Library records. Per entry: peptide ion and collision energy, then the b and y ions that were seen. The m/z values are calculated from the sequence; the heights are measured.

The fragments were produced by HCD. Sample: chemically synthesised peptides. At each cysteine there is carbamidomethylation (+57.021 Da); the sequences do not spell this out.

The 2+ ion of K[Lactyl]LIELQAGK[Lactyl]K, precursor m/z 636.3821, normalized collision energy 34
147.113 (13.7%) "y1"
314.207 (49.3%) "b2"
347.229 (11.0%) "y2"
404.250 (23.4%) "y3"
427.292 (22.5%) "b3"
475.287 (31.4%) "y4"
556.334 (6.3%) "b4"
603.346 (13.5%) "y5"
716.430 (34.3%) "y6"
845.473 (56.1%) "y7"
958.557 (100.0%) "y8"
1071.641 (23.6%) "y9"

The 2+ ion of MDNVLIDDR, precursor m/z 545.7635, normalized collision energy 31
175.119 (43.8%) "y1"
247.075 (28.0%) "b2"
290.146 (61.1%) "y2"
361.118 (52.4%) "b3"
365.708 (1.2%) "y6(2+)"
405.173 (20.4%) "y3"
460.186 (20.5%) "b4"
480.243 (2.2%) "y8(2+)"
518.257 (46.8%) "y4"
573.270 (4.7%) "b5"
631.341 (100.0%) "y5"
730.409 (22.3%) "y6"
801.381 (1.3%) "b7"
844.452 (32.3%) "y7"
959.479 (22.6%) "y8"

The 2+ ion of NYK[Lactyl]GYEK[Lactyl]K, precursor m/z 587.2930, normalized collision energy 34
147.113 (25.8%) "y1"
268.129 (1.3%) "b4(2+)"
278.114 (8.8%) "b2"
320.171 (19.7%) "y4(2+)"
347.229 (52.4%) "y2"
448.740 (6.8%) "y6(2+)"
476.271 (15.4%) "y3"
478.230 (23.7%) "b3"
530.271 (4.5%) "y7(2+)"
639.335 (13.9%) "y4"
696.356 (100.0%) "y5"
896.472 (74.3%) "y6"
1059.536 (3.3%) "y7"